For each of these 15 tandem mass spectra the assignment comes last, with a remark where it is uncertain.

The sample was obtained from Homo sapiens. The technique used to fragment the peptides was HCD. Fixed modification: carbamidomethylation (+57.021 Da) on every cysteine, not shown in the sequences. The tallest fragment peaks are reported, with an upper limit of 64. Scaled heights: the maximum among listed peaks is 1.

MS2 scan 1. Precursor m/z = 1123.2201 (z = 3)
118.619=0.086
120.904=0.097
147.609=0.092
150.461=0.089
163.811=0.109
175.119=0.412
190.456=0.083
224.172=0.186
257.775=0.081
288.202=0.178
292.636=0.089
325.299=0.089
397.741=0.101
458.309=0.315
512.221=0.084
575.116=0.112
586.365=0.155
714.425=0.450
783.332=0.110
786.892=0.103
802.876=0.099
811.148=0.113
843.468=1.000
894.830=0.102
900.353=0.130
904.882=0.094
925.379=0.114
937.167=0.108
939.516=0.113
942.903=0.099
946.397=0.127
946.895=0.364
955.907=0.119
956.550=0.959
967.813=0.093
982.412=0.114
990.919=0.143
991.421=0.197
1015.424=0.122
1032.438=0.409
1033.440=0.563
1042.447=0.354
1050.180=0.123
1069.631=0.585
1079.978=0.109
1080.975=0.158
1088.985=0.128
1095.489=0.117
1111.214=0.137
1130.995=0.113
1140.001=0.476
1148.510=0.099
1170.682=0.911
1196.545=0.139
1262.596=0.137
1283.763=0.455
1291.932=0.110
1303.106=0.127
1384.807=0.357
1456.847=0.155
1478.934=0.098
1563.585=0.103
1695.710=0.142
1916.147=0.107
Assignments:
ion	m/z
y_1	175.119
y_2	288.202
y_4	458.309
y_5	586.365
y_6	714.425
y_7	843.468
y_8-NH3	939.516
y_8	956.550
y_9	1069.631
y_10	1170.682
y_11	1283.763
y_12	1384.807
Sequence: CQPEGIHICDGTEAENTATLTLLEQQGLIR, 90%
Chemical formula: C140H231N41O51S2; Species: Homo sapiens; Precursor neutral mass: 3366.638 Da

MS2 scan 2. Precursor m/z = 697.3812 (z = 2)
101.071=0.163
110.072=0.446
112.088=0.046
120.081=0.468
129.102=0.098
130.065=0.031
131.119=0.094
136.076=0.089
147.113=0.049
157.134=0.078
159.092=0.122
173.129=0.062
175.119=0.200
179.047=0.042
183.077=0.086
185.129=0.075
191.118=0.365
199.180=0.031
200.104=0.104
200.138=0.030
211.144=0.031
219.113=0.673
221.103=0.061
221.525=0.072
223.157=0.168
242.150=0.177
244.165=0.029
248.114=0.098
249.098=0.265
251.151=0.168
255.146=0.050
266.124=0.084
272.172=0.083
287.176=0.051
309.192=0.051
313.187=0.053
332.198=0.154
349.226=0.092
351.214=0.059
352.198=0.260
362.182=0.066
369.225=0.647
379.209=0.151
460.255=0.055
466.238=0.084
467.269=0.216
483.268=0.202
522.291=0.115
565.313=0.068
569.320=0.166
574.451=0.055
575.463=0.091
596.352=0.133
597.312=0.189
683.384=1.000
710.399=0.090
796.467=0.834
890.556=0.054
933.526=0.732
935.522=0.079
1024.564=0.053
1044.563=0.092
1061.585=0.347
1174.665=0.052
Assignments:
ion	m/z
Imm-Q	101.071
Imm-H	110.072
Imm-R-NH3	112.088
Imm-F	120.081
int AI-CO	157.134
y_1	175.119
int AI	185.129
a_2	191.118
b_2	219.113
int HI-CO	223.157
int IQ	242.150
int HI	251.151
y_2-NH3	255.146
int QH	266.124
y_2	272.172
int AIQ	313.187
b_3	332.198
y_3-H2O	351.214
y_3-NH3	352.198
y_3	369.225
int IQH	379.209
b_4	460.255
y_4-NH3	466.238
y_8^2	467.269
y_4	483.268
y_9-H2O^2	522.291
a_5	569.320
y_5	596.352
b_5	597.312
y_6	683.384
b_6	710.399
y_7	796.467
y_8	933.526
b_9	1024.564
y_9-NH3	1044.563
y_9	1061.585
y_10	1174.665
Sequence: FAIQHISLNPPR isolated at M+1, 90%
Chemical formula: C64H101N19O16; Species: Homo sapiens; Precursor neutral mass: 1392.748 Da (M+1 peak)

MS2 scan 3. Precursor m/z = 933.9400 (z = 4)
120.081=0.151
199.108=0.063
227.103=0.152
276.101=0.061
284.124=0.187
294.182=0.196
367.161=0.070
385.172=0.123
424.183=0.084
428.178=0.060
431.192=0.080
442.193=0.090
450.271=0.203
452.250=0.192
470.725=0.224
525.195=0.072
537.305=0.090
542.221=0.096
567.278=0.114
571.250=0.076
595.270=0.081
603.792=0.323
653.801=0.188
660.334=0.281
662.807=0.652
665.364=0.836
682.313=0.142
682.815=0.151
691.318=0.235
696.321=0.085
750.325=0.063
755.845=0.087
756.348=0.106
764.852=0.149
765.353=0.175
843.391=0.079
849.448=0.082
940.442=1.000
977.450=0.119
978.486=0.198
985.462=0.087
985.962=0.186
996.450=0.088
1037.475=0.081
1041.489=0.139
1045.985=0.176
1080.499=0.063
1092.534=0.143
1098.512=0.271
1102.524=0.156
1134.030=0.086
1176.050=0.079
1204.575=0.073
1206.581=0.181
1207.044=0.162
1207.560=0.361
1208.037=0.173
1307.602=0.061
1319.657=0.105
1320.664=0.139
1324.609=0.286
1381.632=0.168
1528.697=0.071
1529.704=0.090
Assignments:
ion	m/z
Imm-F	120.081
int TP	199.108
int PE	227.103
int GPE	284.124
y_2	294.182
int APSE	385.172
int PSEN	428.178
int FGPE	431.192
y_4	452.250
y_8^2	470.725
int PSENN	542.221
y_5	567.278
y_12-H2O^2	653.801
y_12^2	662.807
y_13-H2O^2	682.313
y_13-H2O^2 M+1	682.815
y_13^2	691.318
y_6	696.321
y_14-H2O^2	755.845
y_14-H2O^2 M+1	756.348
y_14^2	764.852
y_14^2 M+1	765.353
y_7	843.391
y_8	940.442
y_9	1041.489
y_10-H2O	1080.499
y_10	1098.512
y_12	1324.609
y_13	1381.632
y_14	1528.697
y_14 M+1	1529.704
Sequence: (+43.01)-PPVGVSGAPSENNIMQWNAVIFGPEGTPFEDGTFK, 90%
Chemical formula: C168H246N42O53S; Species: Homo sapiens; Precursor neutral mass: 3731.731 Da

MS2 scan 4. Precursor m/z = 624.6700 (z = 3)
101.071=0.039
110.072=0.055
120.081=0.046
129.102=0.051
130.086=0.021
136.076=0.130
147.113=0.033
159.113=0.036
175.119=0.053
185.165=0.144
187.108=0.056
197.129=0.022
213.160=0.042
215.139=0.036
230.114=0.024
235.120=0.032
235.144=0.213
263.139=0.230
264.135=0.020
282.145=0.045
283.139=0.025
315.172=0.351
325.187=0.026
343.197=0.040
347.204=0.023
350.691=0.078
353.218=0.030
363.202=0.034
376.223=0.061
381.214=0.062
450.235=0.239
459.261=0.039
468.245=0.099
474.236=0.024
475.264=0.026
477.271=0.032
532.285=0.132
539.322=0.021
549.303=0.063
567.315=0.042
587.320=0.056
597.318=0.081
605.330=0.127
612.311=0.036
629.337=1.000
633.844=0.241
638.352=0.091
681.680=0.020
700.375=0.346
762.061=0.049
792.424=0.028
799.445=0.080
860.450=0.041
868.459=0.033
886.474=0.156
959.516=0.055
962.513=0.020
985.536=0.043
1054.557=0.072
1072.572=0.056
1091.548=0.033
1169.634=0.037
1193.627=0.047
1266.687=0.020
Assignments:
ion	m/z
Imm-Q	101.071
Imm-Y	136.076
int SV-CO	159.113
y_1	175.119
int VL-CO	185.165
int SV	187.108
int LT-H2O	197.129
int VL	213.160
int LT	215.139
int TQ	230.114
a_2	235.144
b_2	263.139
int PPS-H2O	264.135
int PPS	282.145
int PGQ	283.139
y_6^2	315.172
int VAPG	325.187
int LTQ	343.197
y_3	347.204
y_7^2	350.691
b_3	376.223
int PPSV	381.214
b_4-H2O	459.261
int PPSVS	468.245
y_4	475.264
b_4	477.271
y_5	532.285
int PPSVSV	567.315
b_5-H2O	587.320
b_5	605.330
y_6-NH3	612.311
y_6	629.337
y_13^2	633.844
y_7	700.375
b_8-H2O	868.459
b_8	886.474
b_9	985.536
b_10-H2O	1054.557
b_10	1072.572
y_12	1169.634
y_13	1266.687
Sequence: YVLTQPPSVSVAPGQTAR isolated at M+1, 90%
Chemical formula: C83H135N23O26; Species: Homo sapiens; Precursor neutral mass: 1870.988 Da (M+1 peak)

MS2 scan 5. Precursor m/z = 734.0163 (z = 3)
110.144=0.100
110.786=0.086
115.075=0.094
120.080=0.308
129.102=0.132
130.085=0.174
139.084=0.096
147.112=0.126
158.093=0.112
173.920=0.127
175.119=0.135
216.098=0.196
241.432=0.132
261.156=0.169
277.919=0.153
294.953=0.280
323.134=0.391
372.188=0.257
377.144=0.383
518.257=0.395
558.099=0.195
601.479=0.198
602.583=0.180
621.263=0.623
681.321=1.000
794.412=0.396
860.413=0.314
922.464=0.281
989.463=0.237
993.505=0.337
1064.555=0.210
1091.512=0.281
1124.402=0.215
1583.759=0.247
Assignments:
ion	m/z
y_1-H2O	129.102
y_1-NH3	130.085
y_1	147.112
int SQ	216.098
y_2	261.156
b_3-H2O	323.134
y_3-H2O	372.188
y_4	518.257
b_6-H2O	621.263
y_5	681.321
y_6	794.412
y_7	922.464
y_8	993.505
y_9	1064.555
Sequence: EPNPNSPANSQAAQLYQENK, 90%
Chemical formula: C92H142N28O35; Precursor neutral mass: 2199.027 Da

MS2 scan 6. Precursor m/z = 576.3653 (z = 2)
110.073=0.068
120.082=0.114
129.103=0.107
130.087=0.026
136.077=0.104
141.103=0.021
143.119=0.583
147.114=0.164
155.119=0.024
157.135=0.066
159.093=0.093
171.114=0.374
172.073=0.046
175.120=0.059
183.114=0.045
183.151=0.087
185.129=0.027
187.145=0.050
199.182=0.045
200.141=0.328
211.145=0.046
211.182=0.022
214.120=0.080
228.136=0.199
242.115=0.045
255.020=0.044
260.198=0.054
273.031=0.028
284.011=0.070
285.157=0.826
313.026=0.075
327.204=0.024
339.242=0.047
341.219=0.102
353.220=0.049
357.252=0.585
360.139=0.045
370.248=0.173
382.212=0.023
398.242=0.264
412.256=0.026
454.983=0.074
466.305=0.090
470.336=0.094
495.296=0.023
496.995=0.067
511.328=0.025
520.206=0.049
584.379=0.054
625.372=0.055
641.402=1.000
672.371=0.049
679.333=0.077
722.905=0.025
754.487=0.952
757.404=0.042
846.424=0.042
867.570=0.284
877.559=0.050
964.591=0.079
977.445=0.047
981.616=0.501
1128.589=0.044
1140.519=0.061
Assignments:
ion	m/z
y_1-H2O	129.103
y_1-NH3	130.087
a_2	143.119
y_1	147.114
b_2	171.114
int GN	172.073
int LP-CO	183.151
int NL-CO	200.141
int LP	211.145
int VN	214.120
int NL	228.136
y_2	260.198
b_3	285.157
int VNL	327.204
y_3-H2O	339.242
int NLL	341.219
y_3	357.252
a_4	370.248
int GNLP	382.212
b_4	398.242
y_4	470.336
b_5	511.328
y_5	584.379
y_6	641.402
y_7	754.487
y_8	867.570
y_9-NH3	964.591
y_9	981.616
Sequence: AVNLLGNLPLK, 99%
Chemical formula: C53H94N14O14; Species: Homo sapiens; Precursor neutral mass: 1150.716 Da

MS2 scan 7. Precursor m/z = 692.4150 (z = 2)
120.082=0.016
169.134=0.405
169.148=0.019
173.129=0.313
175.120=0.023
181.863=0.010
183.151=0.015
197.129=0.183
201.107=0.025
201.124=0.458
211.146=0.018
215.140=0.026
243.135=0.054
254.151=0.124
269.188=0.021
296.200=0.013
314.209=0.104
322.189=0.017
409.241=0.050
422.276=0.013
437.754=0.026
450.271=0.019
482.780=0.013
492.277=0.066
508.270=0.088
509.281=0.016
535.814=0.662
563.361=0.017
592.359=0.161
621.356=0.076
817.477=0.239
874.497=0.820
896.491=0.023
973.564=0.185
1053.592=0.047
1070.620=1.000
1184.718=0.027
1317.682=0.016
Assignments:
ion	m/z
Imm-F	120.082
int PV-CO	169.134
a_2	173.129
y_1	175.120
int LP-CO	183.151
int PV	197.129
b_2	201.124
int LP	211.146
int PVG	254.151
b_3-H2O	296.200
b_3	314.209
y_2	322.189
y_6^2	409.241
y_7^2	437.754
int PVGPV	450.271
y_3	508.270
y_9^2	535.814
int PVGPVL	563.361
y_10^2	592.359
y_4	621.356
y_6	817.477
y_7	874.497
y_8	973.564
y_9-NH3	1053.592
y_9	1070.620
Sequence: SLLPVGPVLWFR, 99%
Chemical formula: C69H106N16O14; Species: Homo sapiens; Precursor neutral mass: 1382.815 Da

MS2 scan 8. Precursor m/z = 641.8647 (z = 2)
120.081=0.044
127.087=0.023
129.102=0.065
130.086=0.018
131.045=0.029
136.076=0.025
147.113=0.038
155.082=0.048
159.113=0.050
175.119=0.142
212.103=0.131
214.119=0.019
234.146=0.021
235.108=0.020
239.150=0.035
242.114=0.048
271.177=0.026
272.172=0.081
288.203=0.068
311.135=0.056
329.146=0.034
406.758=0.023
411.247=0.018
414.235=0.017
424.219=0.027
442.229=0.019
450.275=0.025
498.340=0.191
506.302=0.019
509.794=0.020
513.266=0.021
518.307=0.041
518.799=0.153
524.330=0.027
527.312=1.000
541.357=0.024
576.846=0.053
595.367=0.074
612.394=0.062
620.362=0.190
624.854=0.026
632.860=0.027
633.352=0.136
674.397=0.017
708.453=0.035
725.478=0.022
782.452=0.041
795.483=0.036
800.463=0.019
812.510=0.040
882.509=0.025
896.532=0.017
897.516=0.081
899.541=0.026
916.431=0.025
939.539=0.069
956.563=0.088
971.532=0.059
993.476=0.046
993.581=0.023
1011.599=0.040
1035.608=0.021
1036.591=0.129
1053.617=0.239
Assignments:
ion	m/z
int PG-CO	127.087
b_1	131.045
int PG	155.082
y_1	175.119
b_2-H2O	212.103
int PGS	242.114
y_2	272.172
int PGSS	329.146
y_7^2	406.758
y_3-NH3	411.247
int PGSSI	442.229
y_8^2	450.275
int PGSSIA	513.266
y_10-H2O^2	518.307
y_10-NH3^2	518.799
y_4-NH3	524.330
y_10^2	527.312
y_4	541.357
y_11^2	576.846
y_5-NH3	595.367
y_5	612.394
precursor-H2O^2	632.860
precursor-NH3^2	633.352
y_6-NH3	708.453
y_6	725.478
y_7-NH3	795.483
y_7	812.510
y_8-NH3	882.509
y_8	899.541
y_9-NH3	939.539
y_9	956.563
y_10-H2O	1035.608
y_10-NH3	1036.591
y_10	1053.617
Sequence: (+43.01)-SVPGSSIALRPR, 99%
Chemical formula: C54H95N19O17; Species: Homo sapiens; Precursor neutral mass: 1281.715 Da

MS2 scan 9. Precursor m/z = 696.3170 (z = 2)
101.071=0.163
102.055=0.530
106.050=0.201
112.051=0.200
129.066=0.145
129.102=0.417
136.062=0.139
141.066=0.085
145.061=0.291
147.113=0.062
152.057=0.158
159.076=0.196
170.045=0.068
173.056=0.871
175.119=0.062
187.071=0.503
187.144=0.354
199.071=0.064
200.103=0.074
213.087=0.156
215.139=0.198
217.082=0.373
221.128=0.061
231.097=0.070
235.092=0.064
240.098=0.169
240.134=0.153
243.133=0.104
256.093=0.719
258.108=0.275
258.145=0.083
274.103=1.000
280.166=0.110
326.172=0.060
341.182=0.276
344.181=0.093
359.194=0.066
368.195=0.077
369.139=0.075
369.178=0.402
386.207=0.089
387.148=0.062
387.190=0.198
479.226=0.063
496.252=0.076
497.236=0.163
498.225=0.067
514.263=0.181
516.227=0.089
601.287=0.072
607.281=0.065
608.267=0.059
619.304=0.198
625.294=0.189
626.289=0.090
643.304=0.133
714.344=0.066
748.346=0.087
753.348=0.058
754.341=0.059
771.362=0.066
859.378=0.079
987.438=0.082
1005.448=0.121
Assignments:
ion	m/z
Imm-Q	101.071
Imm-E	102.055
y_1	106.050
int AG	129.066
a_1	145.061
int GE-CO	159.076
b_1	173.056
int GE	187.071
int TI-CO	187.144
int QA	200.103
int TI	215.139
y_2-H2O	217.082
y_2	235.092
int EQ-H2O	240.098
int EK-H2O	240.134
int IE	243.133
b_2-H2O	256.093
int EQ	258.108
int EK	258.145
b_2	274.103
int TIE-H2O	326.172
int TIE	344.181
a_3	359.194
int EQE-H2O	369.139
b_3-H2O	369.178
int EQE	387.148
b_3	387.190
b_4-H2O	498.225
int QEKQ	514.263
b_4	516.227
y_6	619.304
y_7	748.346
y_8-NH3	859.378
y_9-H2O	987.438
y_9	1005.448
Sequence: (+43.01)-ETIEQEKQAGES, 99%
Chemical formula: C55H90N16O26; Species: Homo sapiens; Precursor neutral mass: 1390.619 Da

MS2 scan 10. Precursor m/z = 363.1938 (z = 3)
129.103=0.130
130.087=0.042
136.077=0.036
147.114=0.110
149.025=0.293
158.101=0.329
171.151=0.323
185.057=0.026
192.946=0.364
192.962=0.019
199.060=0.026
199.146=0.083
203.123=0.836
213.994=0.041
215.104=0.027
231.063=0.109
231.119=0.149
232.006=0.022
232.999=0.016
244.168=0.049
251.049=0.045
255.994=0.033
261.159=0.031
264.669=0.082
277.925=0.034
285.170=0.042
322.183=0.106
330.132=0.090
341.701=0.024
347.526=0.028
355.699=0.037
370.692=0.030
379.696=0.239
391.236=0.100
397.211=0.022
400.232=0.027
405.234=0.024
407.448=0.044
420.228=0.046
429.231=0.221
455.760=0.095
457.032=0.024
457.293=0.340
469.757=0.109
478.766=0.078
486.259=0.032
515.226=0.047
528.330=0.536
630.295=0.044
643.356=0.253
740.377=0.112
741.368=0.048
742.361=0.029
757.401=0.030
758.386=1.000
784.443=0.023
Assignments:
ion	m/z
y_1-H2O	129.103
y_1-NH3	130.087
y_1	147.114
int VV-CO	171.151
int VV	199.146
a_2	203.123
int VN(+0.98)	215.104
int N(+0.98)D	231.063
b_2	231.119
y_2	244.168
y_5^2	264.669
int AGR	285.170
y_6^2	322.183
int VN(+0.98)D	330.132
y_7-H2O^2	370.692
y_7^2	379.696
y_8-H2O^2	420.228
y_8^2	429.231
y_4	457.293
y_9-H2O^2	469.757
y_9^2	478.766
y_5	528.330
y_6	643.356
y_7-H2O	740.377
y_7	758.386
Sequence: MVVN(+0.98)DAGRPK, 99%
Chemical formula: C45H78N14O15S; Species: Homo sapiens; Precursor neutral mass: 1086.560 Da

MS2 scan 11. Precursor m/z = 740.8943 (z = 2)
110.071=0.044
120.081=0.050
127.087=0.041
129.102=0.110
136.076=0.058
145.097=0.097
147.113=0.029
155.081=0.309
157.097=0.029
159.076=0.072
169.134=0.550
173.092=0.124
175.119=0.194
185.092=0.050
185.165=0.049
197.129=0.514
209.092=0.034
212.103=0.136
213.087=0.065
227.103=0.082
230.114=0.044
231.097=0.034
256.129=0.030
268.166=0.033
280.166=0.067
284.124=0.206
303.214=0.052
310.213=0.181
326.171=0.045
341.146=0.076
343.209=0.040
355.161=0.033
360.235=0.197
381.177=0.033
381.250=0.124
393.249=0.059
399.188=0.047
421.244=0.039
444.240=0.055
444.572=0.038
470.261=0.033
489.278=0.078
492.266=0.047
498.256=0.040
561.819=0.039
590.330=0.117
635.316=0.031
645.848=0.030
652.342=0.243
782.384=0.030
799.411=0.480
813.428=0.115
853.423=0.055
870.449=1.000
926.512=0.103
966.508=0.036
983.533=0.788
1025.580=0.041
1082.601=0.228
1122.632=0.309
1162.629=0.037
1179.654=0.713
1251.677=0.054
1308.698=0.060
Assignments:
ion	m/z
Imm-F	120.081
Imm-Y	136.076
a_2	145.097
b_2-H2O	155.081
int PV-CO	169.134
b_2	173.092
int PV	197.129
int EP-H2O	209.092
int TE-H2O	213.087
int EP	227.103
int TE	231.097
b_3-H2O	284.124
int PVI	310.213
int EPV	326.171
y_3-NH3	343.209
y_3	360.235
b_4-H2O	381.177
int PVIA	381.250
b_4	399.188
a_5	470.261
y_4	489.278
y_8^2	492.266
b_5	498.256
y_10^2	590.330
y_5-NH3	635.316
y_11-H2O^2	645.848
y_5	652.342
y_6-NH3	782.384
y_6	799.411
y_7-NH3	853.423
y_7	870.449
y_8-NH3	966.508
y_8	983.533
y_9	1082.601
y_10-NH3	1162.629
y_10	1179.654
y_11	1308.698
Sequence: ATEPVIAFYEKRG, 99%
Chemical formula: C68H105N17O20; Species: Homo sapiens; Precursor neutral mass: 1479.774 Da

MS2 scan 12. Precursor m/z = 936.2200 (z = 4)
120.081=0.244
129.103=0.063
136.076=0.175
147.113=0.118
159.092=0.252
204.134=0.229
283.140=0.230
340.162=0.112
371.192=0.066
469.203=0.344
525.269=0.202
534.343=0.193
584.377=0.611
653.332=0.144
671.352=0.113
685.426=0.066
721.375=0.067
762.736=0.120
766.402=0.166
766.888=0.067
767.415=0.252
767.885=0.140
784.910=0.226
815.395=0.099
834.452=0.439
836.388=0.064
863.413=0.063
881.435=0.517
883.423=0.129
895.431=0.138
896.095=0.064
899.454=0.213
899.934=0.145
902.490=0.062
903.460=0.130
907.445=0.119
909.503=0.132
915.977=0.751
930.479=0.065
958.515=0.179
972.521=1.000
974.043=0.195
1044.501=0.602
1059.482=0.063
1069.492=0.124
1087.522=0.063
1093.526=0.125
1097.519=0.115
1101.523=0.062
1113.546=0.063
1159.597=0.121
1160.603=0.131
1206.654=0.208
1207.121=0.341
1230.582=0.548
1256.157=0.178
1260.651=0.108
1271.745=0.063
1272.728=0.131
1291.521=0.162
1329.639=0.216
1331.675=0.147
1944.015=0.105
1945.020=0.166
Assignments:
ion	m/z
y_1-H2O	129.103
Imm-Y	136.076
y_1	147.113
Imm-W	159.092
y_4	525.269
b_5	534.343
y_5	653.332
b_14^2	671.352
y_6	766.402
b_16^2	784.910
b_17^2	834.452
y_7-H2O	863.413
y_7	881.435
y_15^2	899.934
b_18^2	915.977
b_19^2	972.521
y_8	1044.501
y_18^2	1087.522
b_24^2	1207.121
y_9	1230.582
y_10	1329.639
b_19	1944.015
b_19 M+1	1945.020
Sequence: ALLVHPVSDSGAHGVQVYLPGQ(+0.98)GEVWYDIQSYQK, 60% / ALLVHPVSDSGAHGVQVYLPGQGEVWYDIQSYQK isolated at M+1, 25%
Species: Homo sapiens; Precursor neutral mass: 3740.851 Da

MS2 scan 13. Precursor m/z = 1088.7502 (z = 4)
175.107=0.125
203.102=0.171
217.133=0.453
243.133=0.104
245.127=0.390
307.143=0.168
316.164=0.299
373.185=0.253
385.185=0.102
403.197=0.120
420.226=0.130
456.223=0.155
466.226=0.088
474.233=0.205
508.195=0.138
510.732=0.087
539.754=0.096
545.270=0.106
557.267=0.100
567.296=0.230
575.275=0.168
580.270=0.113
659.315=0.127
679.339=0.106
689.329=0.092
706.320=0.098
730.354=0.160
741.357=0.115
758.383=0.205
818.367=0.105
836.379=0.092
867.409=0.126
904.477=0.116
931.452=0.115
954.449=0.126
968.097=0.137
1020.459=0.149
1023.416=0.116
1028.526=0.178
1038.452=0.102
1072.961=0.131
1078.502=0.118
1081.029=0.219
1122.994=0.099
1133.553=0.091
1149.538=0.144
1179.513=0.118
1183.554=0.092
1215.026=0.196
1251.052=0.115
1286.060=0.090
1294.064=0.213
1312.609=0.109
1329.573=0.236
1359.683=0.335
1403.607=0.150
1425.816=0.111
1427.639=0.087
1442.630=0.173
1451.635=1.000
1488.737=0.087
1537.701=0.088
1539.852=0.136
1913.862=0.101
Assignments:
ion	m/z
a_2	175.107
b_2	203.102
int PF-CO	217.133
int LE	243.133
int PF	245.127
y_2	307.143
int PFA	316.164
int PFQ	373.185
y_3-NH3	403.197
y_3	420.226
int TPFQ	474.233
int PFASAA	545.270
b_5-H2O	557.267
y_4	567.296
b_5	575.275
b_6-NH3	659.315
y_5	730.354
y_6	867.409
y_7	954.449
y_26^3	968.097
b_10-H2O	1020.459
y_18^2	1072.961
b_11-H2O	1133.553
y_20^2	1179.513
y_9	1183.554
y_21^2	1215.026
y_23^2	1294.064
y_10	1312.609
y_24^2	1329.573
y_11	1427.639
y_26-H2O^2	1442.630
y_26^2	1451.635
y_12-H2O	1537.701
y_16	1913.862
Sequence: TTPFQTTSSSLEAVPFASAANVACGEGDKDETQSHYFLCK, 90%
Chemical formula: C187H283N49O67S2; Species: Homo sapiens; Precursor neutral mass: 4350.972 Da

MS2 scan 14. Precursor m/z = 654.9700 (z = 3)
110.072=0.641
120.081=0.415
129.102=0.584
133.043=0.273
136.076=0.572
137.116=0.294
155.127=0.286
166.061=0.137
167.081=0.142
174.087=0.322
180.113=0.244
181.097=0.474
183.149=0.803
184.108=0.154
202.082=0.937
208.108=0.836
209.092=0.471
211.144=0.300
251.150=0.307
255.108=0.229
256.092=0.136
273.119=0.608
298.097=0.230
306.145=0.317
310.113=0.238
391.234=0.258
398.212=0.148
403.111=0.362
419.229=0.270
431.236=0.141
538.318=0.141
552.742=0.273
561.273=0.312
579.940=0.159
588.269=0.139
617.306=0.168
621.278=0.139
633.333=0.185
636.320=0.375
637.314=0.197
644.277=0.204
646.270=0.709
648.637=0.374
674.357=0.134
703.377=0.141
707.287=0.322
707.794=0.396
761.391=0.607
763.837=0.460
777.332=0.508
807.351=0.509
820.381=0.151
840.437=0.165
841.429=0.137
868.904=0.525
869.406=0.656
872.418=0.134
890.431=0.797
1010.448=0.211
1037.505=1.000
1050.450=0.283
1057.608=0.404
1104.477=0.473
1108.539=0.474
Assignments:
ion	m/z
Imm-H	110.072
Imm-Y	136.076
b_2-H2O	209.092
b_3-H2O	306.145
int GDH	310.113
b_4-H2O	419.229
y_11^2	552.742
y_12^2	621.278
int PLLGDH	633.333
y_7	644.277
y_14^2	707.287
y_14^2 M+1	707.794
y_15^2	763.837
y_8	807.351
y_16^2	820.381
b_8-H2O	841.429
y_17^2	868.904
y_17^2 M+1	869.406
y_11	1104.477
Sequence: Q(+0.98)PPLLGDHPAEYGGPHGGY, 70% / QPPLLGDHPAEYGGPHGGY isolated at M+1, 15%
Species: Homo sapiens; Precursor neutral mass: 1961.888 Da

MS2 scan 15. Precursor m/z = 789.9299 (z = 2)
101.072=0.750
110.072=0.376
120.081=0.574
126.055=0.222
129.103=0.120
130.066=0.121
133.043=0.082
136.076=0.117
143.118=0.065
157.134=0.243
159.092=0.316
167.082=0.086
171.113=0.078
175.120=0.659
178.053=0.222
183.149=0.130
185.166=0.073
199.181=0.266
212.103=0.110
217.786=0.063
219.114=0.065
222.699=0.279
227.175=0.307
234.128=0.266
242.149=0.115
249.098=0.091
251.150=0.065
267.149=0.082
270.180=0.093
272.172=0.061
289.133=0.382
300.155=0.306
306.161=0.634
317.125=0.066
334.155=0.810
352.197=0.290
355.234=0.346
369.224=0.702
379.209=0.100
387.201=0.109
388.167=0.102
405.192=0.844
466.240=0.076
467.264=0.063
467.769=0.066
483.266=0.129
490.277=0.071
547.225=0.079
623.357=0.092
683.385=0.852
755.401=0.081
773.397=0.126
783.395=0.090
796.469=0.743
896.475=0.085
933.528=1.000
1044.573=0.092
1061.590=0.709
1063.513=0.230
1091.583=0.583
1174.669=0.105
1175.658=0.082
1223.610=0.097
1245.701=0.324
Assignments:
ion	m/z
Imm-Q	101.072
Imm-H	110.072
Imm-F	120.081
Imm-W	159.092
y_1	175.120
int NP	212.103
int FA	219.114
int IQ	242.149
int HI	251.150
y_2	272.172
a_2	306.161
b_2	334.155
y_3-NH3	352.197
y_3	369.224
int IQH	379.209
b_3	405.192
y_4-NH3	466.240
y_8^2	467.264
y_8^2 M+1	467.769
y_4	483.266
y_11^2	623.357
y_6	683.385
a_6	755.401
b_6	783.395
y_7	796.469
b_7	896.475
y_8	933.528
y_9	1061.590
y_10	1174.669
y_11	1245.701
Sequence: WFAIQHISLNPPR, 99%
Chemical formula: C75H111N21O17; Species: Homo sapiens; Precursor neutral mass: 1577.845 Da